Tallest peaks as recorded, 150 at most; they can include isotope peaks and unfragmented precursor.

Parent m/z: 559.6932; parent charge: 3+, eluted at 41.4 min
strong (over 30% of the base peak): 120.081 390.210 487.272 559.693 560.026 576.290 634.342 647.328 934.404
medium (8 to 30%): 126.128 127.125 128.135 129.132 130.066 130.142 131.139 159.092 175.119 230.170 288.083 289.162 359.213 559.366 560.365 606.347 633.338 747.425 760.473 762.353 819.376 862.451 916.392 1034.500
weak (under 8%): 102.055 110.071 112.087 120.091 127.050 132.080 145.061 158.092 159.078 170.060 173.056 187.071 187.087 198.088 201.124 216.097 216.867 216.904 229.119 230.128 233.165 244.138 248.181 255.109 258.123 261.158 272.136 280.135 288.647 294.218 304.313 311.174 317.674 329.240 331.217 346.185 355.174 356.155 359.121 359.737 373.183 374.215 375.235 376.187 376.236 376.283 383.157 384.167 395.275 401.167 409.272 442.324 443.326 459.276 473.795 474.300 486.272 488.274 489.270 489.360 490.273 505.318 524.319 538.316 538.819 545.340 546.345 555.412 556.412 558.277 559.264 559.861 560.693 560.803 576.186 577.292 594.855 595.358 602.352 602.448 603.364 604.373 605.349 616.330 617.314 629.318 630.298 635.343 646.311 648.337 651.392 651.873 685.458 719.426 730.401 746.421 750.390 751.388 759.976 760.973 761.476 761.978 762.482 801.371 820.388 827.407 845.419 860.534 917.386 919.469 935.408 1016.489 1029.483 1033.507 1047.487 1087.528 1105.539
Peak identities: 376.283 y1+ +K[TMT6plex], 489.360 y2+ +L, 602.448 y3+ +I, 860.534 y5+ +EE, 294.218 b1++ +[TMT6plex]-K[TMT6plex], 359.737 b2++ +M, 409.272 b3++ +V, 473.795 b4++ +E, 538.316 b5++ +E, 594.855 b6++ +I, 651.392 b7++ +L, 559.693 prec+++, 102.055 immonium E, 230.170 intact tag, 126.128 reporter, 127.125 reporter, 128.135 reporter, 129.132 reporter, 130.142 reporter, 131.139 reporter, 474.300 b4++ iso1, 538.819 b5++ iso1, 560.026 prec+++ iso1, 560.365 prec+++ iso2, 595.358 b6++ iso1
Candidates:
1. [TMT6plex]-K[TMT6plex]MVEEILK[TMT6plex] (fairly confident, 90%)
Modified residues: a TMT 6/10/11-plex tag on the N-terminus, a TMT 6/10/11-plex tag on K1 and a TMT 6/10/11-plex tag on K8
Theoretical neutral mass: 1676.0515 Da
Cleavages seen: 7 of 7
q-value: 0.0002
Protein match: Fibrinogen gamma chain (Fgg, P02680)
Residues: 114-121
Taxon: Rattus norvegicus
Precursor neutral mass: 1676.058 Da
Stretches of unproven order: none

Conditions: The sample analysed here came from Rattus norvegicus. Conditions of this sample: material: adenohypophysis; multiplexed conditions: negative control and GnRH (gonadorelin) treated. Proteins were proteolysed with trypsin. Fragmentation was carried out by HCD, with Q Exactive HF as the instrument.